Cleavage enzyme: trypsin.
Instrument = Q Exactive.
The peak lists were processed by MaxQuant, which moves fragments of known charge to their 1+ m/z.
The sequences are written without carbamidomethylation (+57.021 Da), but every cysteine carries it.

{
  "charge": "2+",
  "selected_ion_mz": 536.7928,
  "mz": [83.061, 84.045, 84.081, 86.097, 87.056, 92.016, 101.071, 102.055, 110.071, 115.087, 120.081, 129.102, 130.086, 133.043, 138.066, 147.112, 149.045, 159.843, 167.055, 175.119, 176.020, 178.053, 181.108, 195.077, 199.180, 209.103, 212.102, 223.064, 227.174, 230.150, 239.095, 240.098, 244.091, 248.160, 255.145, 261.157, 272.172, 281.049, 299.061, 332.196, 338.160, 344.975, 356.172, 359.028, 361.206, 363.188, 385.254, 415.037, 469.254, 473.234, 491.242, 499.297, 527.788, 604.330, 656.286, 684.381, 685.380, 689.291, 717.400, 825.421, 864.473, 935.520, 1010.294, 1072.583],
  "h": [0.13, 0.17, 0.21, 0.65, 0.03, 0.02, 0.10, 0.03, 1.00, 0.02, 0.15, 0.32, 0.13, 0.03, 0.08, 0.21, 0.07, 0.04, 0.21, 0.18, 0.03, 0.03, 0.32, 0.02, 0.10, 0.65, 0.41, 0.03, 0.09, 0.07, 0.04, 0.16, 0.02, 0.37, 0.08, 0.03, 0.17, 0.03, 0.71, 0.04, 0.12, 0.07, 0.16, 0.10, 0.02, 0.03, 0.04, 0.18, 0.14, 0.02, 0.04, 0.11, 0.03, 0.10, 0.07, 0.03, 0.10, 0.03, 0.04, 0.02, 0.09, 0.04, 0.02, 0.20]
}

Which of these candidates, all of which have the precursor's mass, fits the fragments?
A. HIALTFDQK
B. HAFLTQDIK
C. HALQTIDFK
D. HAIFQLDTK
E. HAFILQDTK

Best fit: E
Matched b and y fragment ions: 2 for A, 8 for B, 4 for C, 9 for D and 11 for E.

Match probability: 0.99
Fragment annotation: {"Imm-Q-17": 84.045, "Imm-K-17": 84.081, "Imm-L/I": 86.097, "Imm-Q": 101.071, "Imm-H": 110.071, "Imm-F": 120.081, "y1-18": 129.102, "y1-17": 130.086, "y1": 147.112, "a2": 181.108, "internal IL-28": 199.180, "b2": 209.103, "internal IL": 227.174, "y2-18": 230.150, "internal QD": 244.091, "y2": 248.160, "internal FI": 261.157, "internal AFI": 332.196, "b3-18": 338.160, "b3": 356.172, "y3": 363.188, "b4": 469.254, "y4-18": 473.234, "y4": 491.242, "precursor-18^2": 527.788, "y5": 604.330, "b7": 825.421, "y7": 864.473, "y8": 935.520, "precursor": 1072.583}